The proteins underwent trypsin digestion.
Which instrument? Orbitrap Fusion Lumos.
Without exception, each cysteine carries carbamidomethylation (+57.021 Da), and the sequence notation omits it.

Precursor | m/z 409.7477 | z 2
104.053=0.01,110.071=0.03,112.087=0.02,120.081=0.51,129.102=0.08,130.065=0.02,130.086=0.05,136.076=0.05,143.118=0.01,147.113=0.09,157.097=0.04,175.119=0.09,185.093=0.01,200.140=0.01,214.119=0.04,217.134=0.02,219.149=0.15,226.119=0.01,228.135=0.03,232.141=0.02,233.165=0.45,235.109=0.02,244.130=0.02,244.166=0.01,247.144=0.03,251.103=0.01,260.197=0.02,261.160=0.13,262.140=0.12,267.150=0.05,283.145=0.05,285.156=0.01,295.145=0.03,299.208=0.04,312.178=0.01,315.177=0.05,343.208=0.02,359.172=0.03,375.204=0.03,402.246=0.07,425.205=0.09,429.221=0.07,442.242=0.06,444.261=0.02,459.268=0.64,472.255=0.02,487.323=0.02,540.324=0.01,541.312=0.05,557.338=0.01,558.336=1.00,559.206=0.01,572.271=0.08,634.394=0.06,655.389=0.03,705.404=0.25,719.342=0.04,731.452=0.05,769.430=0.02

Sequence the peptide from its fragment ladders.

With m/z 409.7477 and charge 2+, the precursor has a neutral mass of 817.481 Da.

y-ion ladder, read starting at the C-terminus, from H2O plus a proton (19.018):
y1 175.119: +156.101 = R
y2 232.141: +57.022 = G
y4 402.246: +170.105 = possibly A + V, or G + L/I
y5 459.268: +57.022 = G
y6 558.336: +99.068 = V
y7 705.404: +147.068 = F
MH+ minus the last y ion: 113.08 = L/I

So far the sequence reads LFVG[170.105]GR, with masses in place of the unread parts. Any L could be I.

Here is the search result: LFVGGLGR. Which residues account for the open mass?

GL accounts for the 170.105 gap (calc. 170.106).
Whole peptide: calculated 817.481 Da, measured 817.481.

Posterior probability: 99%
Fragment assignments: y6 (558.336), y5 (459.268), immonium F (120.081), a2 (233.165), y7 (705.404), internal FV-CO (219.149), b2 (261.160), y1 (175.119), internal VG-CO (129.102), y4 (402.246), y5-NH3 (442.242), y6-NH3 (541.312), internal VG (157.097), internal VGG (214.119), internal GGL (228.135), internal FV (247.144), y2 (232.141), immonium R-NH3 (112.087), internal GGLG (285.156)